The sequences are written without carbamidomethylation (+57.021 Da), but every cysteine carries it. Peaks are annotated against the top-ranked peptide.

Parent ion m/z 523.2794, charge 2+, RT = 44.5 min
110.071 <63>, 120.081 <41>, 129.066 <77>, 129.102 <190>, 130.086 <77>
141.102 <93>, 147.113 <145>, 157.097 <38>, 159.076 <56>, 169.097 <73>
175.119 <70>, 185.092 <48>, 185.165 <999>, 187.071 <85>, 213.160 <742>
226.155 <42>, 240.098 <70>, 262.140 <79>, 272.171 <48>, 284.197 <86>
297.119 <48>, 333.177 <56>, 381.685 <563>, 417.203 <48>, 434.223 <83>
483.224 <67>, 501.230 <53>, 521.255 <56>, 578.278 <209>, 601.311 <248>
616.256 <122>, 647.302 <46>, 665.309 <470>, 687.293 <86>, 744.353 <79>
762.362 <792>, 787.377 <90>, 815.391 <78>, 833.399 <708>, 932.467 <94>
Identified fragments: 147.113 (y1+ +K), 262.140 (y2+ +D), 333.177 (y3+ +A), 434.223 (y4+ +T), 521.255 (y5+ +S), 578.278 (y6+ +G), 665.309 (y7+ +S), 762.362 (y8+ +P), 381.685 (y8++), 833.399 (y9+ +A), 417.203 (y9++), 932.467 (y10+ +V), 213.160 (b2+ +IV), 284.197 (b3+ +A), 129.102 (y1-H2O+), 130.086 (y1-NH3+), 647.302 (y7-H2O+), 744.353 (y8-H2O+), 815.391 (y9-H2O+), 185.165 (a2+), 141.102 (int. AP-CO), 157.097 (int. PS-CO), 159.076 (int. AD-CO), 169.097 (int. AP), 185.092 (int. PS), 187.071 (int. AD), 501.230 (int. PSGSTA)
Match: IVAPSGSTADK
Conf.: 0.99
Modified residues: none | Monoisotopic mass: 1044.5451 Da | Termini: one end was not made by the enzyme | Residues whose order the peaks leave open: none

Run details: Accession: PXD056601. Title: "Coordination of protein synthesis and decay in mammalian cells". The material is from Mus musculus. The peptides come from proteins digested with trypsin. Mass spectrometer Orbitrap Exploris 480, fragmentation HCD.